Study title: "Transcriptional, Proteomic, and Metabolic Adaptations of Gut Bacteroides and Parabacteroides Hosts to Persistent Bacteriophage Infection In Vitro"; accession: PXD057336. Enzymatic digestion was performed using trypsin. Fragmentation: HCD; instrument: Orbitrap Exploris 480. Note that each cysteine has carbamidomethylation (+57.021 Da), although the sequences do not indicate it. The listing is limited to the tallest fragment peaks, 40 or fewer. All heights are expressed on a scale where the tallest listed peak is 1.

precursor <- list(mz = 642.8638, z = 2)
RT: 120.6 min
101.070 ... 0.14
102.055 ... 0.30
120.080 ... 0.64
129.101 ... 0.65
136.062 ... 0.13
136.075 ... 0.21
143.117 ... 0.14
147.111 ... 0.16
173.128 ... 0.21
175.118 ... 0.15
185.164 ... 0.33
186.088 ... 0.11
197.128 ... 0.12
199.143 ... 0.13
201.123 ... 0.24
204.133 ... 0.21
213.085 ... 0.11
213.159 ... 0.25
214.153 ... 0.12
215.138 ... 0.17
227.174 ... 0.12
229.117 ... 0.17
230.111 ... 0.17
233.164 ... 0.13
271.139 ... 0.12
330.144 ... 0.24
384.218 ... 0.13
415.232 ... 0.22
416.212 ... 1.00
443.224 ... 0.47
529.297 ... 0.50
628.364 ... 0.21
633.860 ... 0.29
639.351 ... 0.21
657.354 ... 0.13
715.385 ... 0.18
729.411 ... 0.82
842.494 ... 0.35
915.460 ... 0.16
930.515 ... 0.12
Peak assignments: 101.07: immonium Q; 120.08: immonium F; 129.10: y1-18; 147.11: y1; 173.13: int TV-28; 185.16: int VL-28; 197.13: int LT-18; 201.12: int TV; 204.13: y2; 213.09: int PD; 213.16: int VL; 215.14: int LT; 227.17: int LL; 330.14: b3; 415.23: a4; 416.21: y4; 443.22: b4; 529.30: y5; 628.36: y6; 633.86: prec-18^2; 639.35: b6-18; 657.35: b6; 729.41: y7; 842.49: y8
Peptide: [-17.0265]-QAFLLTVLPDGK [0.99]
PTMs: cyclisation to pyroglutamate on the N-terminus | Formula: C61H97N13O17 | Monoisotopic mass: 1283.7125 Da | Precursor error: +0.4 ppm | Explained intensity: 76% | Bond coverage: 8 of 11 | Neutral mass: 1283.713 Da